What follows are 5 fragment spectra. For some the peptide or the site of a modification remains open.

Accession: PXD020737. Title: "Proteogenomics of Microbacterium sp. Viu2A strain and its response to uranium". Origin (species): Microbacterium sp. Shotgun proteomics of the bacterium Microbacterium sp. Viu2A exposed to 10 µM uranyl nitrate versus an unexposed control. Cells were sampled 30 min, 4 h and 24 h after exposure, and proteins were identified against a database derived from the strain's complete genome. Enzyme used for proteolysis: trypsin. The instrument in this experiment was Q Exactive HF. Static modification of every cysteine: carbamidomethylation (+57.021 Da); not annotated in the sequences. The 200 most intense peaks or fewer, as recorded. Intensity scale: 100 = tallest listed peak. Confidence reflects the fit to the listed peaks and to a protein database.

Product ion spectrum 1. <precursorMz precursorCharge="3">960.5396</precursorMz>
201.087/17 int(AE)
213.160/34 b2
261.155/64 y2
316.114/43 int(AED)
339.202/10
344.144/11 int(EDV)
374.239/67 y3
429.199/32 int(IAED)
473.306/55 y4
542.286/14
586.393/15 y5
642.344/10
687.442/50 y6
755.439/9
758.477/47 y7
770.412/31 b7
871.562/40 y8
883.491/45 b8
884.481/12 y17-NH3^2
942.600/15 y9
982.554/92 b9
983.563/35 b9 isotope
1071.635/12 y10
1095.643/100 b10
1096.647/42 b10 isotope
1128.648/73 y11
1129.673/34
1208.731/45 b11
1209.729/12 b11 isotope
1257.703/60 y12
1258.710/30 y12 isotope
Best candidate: VIQDGKELVIIAEDVEGEALATLVLNK, probability 99%
PTMs: none
Formula: C128H219N31O43
Monoisotopic mass: 2878.5903 Da
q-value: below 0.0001

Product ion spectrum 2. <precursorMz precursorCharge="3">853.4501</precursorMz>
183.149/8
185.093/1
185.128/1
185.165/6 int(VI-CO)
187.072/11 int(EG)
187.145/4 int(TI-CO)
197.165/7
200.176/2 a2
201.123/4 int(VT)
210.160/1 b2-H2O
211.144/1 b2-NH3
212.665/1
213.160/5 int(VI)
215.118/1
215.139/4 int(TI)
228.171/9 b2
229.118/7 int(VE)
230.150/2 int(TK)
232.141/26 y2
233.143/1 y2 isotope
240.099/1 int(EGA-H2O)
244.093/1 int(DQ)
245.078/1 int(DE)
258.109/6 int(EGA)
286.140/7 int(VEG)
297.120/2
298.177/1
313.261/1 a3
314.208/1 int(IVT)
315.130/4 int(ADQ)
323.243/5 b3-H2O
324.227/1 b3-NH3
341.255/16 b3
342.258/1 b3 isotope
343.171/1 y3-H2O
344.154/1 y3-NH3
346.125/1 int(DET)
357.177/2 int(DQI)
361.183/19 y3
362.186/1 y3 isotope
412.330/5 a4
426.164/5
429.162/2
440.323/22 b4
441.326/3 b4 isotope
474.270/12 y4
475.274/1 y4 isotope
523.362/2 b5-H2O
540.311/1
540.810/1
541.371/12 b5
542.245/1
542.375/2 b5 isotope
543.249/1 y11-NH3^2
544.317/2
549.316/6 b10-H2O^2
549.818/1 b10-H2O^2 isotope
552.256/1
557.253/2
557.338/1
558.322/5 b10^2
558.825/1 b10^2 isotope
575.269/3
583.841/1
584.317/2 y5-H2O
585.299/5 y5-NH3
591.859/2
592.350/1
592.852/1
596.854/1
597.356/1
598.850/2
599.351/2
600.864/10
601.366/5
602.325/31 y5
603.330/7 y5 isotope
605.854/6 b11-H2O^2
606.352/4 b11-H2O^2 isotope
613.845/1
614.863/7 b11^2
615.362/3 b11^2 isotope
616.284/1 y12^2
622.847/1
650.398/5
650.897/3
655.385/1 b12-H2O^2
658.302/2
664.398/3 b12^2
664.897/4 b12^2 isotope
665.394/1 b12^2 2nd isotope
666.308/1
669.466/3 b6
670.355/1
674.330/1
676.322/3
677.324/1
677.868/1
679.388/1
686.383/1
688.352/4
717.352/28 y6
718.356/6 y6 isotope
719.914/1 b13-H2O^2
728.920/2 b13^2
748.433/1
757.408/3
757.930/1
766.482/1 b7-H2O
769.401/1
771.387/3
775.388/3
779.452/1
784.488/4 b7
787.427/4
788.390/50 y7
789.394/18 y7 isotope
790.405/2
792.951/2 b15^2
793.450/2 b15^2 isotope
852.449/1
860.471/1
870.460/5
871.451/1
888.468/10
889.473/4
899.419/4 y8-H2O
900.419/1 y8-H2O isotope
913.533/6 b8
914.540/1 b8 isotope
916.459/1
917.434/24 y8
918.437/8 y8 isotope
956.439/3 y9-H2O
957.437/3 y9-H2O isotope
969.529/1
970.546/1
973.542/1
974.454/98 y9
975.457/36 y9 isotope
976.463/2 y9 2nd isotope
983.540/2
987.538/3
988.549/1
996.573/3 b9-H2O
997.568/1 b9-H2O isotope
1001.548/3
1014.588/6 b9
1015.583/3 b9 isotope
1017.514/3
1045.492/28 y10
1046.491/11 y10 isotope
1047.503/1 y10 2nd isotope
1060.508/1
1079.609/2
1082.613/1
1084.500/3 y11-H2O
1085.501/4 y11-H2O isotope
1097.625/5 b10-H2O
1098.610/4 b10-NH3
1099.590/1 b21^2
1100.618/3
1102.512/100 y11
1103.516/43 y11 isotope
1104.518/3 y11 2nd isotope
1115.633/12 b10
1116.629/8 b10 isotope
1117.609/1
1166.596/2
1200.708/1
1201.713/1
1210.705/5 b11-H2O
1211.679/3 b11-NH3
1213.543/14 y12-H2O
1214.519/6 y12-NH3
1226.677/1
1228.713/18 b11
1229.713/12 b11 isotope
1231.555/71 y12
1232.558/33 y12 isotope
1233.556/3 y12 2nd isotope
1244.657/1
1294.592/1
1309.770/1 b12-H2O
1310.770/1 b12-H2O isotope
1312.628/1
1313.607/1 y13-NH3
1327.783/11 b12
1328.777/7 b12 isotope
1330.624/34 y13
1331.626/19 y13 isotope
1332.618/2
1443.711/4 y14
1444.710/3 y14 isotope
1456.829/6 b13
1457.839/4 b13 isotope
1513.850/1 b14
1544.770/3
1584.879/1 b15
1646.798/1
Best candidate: KVIVTKDETTIVEGAGEADQIEGR, probability 99%
PTMs: none
Formula: C108H184N30O41
Monoisotopic mass: 2557.3235 Da
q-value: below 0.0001

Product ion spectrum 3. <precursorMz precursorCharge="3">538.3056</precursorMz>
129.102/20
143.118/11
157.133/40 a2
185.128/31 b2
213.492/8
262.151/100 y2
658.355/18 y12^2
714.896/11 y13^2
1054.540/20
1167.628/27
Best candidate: ALIEAVGAREILDSR, probability 60%

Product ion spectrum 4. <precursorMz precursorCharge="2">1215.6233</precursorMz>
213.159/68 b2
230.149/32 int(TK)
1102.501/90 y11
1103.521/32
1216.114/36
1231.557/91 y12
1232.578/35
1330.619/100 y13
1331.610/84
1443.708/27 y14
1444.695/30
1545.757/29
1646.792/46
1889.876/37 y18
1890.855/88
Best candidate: VIVTKDETTIVEGAGEADQIEGR, probability 90%
PTMs: none
Formula: C102H172N28O40
Monoisotopic mass: 2429.2286 Da
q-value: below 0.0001

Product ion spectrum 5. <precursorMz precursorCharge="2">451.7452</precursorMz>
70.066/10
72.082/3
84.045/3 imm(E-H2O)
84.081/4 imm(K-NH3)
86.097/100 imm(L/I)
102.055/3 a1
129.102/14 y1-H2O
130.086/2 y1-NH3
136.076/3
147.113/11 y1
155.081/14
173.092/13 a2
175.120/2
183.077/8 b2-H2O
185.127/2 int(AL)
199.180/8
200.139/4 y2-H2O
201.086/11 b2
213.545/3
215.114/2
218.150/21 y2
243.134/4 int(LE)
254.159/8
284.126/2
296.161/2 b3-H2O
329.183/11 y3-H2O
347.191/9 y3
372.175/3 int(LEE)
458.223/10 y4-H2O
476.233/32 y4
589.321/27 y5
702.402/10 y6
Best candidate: EALLEEAK, probability 99%
PTMs: none
Formula: C39H67N9O15
Monoisotopic mass: 901.4757 Da
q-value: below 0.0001